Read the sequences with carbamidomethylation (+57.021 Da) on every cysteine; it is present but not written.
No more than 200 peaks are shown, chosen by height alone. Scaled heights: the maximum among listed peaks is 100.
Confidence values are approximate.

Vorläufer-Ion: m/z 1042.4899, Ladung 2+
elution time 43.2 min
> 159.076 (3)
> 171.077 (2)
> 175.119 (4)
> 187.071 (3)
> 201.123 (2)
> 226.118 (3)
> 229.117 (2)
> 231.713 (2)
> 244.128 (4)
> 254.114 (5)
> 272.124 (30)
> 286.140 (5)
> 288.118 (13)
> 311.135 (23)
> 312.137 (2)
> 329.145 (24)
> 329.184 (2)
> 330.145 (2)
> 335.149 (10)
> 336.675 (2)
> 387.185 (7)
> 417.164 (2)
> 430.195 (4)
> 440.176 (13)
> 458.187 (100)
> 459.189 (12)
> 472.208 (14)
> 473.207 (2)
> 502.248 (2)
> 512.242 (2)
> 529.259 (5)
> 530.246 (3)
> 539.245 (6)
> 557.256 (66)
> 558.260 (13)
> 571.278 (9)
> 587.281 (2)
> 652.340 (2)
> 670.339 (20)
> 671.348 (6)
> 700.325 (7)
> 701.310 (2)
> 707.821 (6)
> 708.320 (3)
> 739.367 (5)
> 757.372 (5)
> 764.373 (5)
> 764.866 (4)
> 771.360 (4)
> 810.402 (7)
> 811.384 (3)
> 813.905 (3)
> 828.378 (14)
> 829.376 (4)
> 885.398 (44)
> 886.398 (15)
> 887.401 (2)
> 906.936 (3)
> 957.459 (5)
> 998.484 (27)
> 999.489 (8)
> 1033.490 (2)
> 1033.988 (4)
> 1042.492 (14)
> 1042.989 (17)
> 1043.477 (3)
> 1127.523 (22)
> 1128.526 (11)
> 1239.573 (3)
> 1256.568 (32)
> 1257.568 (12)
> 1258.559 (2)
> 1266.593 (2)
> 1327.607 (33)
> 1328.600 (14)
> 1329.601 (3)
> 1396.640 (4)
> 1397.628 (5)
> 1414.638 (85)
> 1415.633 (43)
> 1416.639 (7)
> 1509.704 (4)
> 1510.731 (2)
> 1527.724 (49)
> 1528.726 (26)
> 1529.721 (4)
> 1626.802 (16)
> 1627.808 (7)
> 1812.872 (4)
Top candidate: [+27.9949]-AATGEVISAEELGGAEVHCR
Confidence: 75%
Runners-up: AAT[+27.9949]GEVISAEELGGAEVHCR (10%); other (15%)
Observed mass: 2082.965 Da
Annotation (first sequence): 159.076 (TG internal); 171.077 (b2+); 175.119 (y1+); 187.071 (GE internal); 201.123 (IS internal); 229.117 (EV internal); 244.128 (a3+); 254.114 (b3-H2O+); 272.124 (b3+); 286.140 (GEV internal); 288.118 (TGE internal); 311.135 (b4-H2O+); 312.137 (b4-H2O+ iso1); 329.145 (b4+); 330.145 (b4+ iso1); 335.149 (y2+); 387.185 (TGEV internal); 417.164 (SAEE internal); 430.195 (a5+); 440.176 (b5-H2O+); 458.187 (b5+); 459.189 (b5+ iso1); 472.208 (y3+); 473.207 (y3+ iso1); 529.259 (a6+); 539.245 (b6-H2O+); 557.256 (b6+); 558.260 (b6+ iso1); 571.278 (y4+); 652.340 (b7-H2O+); 670.339 (b7+); 671.348 (b7+ iso1); 700.325 (y5+); 707.821 (y13++); 708.320 (y13++ iso1); 739.367 (b8-H2O+); 757.372 (b8+); 764.373 (y14++); 771.360 (y6+); 810.402 (b9-H2O+); 813.905 (y15++); 828.378 (y7+); 829.376 (y7+ iso1); 885.398 (y8+); 886.398 (y8+ iso1); 887.401 (y8+ iso2); 906.936 (y17++); 957.459 (b10+); 998.484 (y9+); 999.489 (y9+ iso1); 1033.490 (prec-H2O++); 1033.988 (prec-NH3++); 1042.492 (prec++); 1042.989 (prec++ iso1); 1127.523 (y10+); 1128.526 (y10+ iso1); 1256.568 (y11+); 1257.568 (y11+ iso1); 1327.607 (y12+); 1328.600 (y12+ iso1); 1329.601 (y12+ iso2); 1396.640 (y13-H2O+); 1397.628 (y13-NH3+); 1414.638 (y13+); 1415.633 (y13+ iso1); 1416.639 (y13+ iso2); 1509.704 (y14-H2O+); 1527.724 (y14+); 1528.726 (y14+ iso1); 1529.721 (y14+ iso2); 1626.802 (y15+); 1627.808 (y15+ iso1); 1812.872 (y17+)

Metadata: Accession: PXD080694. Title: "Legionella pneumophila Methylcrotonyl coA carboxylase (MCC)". The study covers Legionella pneumophila subsp. pneumophila and Legionella pneumophila subsp. pneumophila str. Philadelphia 1. Experimental condition: strain: Philadelphia 1 (ATCC 33152); extract: StrepXT affinity purification, SDS-PAGE gel band. Cleavage enzyme: trypsin. Mass spectrometer used: Orbitrap Exploris 240.